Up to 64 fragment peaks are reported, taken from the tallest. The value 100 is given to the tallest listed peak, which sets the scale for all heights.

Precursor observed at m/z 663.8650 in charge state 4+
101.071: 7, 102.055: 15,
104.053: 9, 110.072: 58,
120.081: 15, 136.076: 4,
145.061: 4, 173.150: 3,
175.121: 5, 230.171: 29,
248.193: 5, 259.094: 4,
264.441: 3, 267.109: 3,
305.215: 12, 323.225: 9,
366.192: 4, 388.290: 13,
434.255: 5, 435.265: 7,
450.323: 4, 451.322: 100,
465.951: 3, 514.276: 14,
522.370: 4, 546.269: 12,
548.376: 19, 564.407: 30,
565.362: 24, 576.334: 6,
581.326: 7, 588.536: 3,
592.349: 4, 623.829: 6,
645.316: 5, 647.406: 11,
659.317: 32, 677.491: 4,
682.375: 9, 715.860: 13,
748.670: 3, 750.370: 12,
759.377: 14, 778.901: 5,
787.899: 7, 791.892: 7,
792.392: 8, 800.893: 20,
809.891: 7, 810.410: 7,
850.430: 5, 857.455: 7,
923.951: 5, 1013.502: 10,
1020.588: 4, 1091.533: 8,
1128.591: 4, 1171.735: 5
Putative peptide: [TMTpro]-ERDEEQPELSTVEELIK[TMTpro], 99%
Molecular formula: C102[13C]14H192N24[15N]4O41; Error: +6.0 ppm; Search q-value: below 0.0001; Observed mass: 2651.431 Da
Fragment annotation:
101.071: 7 immonium Q, 102.055: 15 immonium E,
104.053: 9 ?, 110.072: 58 ?,
120.081: 15 ?, 136.076: 4 ?,
145.061: 4 ?, 173.150: 3 ?,
175.121: 5 ?, 230.171: 29 ?,
248.193: 5 ?, 259.094: 4 int EE,
264.441: 3 ?, 267.109: 3 ?,
305.215: 12 intact tag, 323.225: 9 ?,
366.192: 4 ?, 388.290: 13 ?,
434.255: 5 b1, 435.265: 7 ?,
450.323: 4 ?, 451.322: 100 y1,
465.951: 3 ?, 514.276: 14 ?,
522.370: 4 ?, 546.269: 12 b6++,
548.376: 19 ?, 564.407: 30 y2,
565.362: 24 ?, 576.334: 6 ?,
581.326: 7 ?, 588.536: 3 ?,
592.349: 4 ?, 623.829: 6 ?,
645.316: 5 ?, 647.406: 11 ?,
659.317: 32 b8++, 677.491: 4 y3,
682.375: 9 ?, 715.860: 13 b9++,
748.670: 3 ?, 750.370: 12 b10-H2O++,
759.377: 14 b10++, 778.901: 5 ?,
787.899: 7 ?, 791.892: 7 ?,
792.392: 8 ?, 800.893: 20 b11-H2O++,
809.891: 7 b11++, 810.410: 7 ?,
850.430: 5 b12-H2O++, 857.455: 7 ?,
923.951: 5 b13++, 1013.502: 10 ?,
1020.588: 4 ?, 1091.533: 8 b6,
1128.591: 4 ?, 1171.735: 5 ?

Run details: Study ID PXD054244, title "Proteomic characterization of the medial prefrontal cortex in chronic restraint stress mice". The sample was obtained from Mus musculus. Sample conditions: material: medial prefrontal cortex. Protease: trypsin. Spectra were acquired on Orbitrap Fusion Lumos.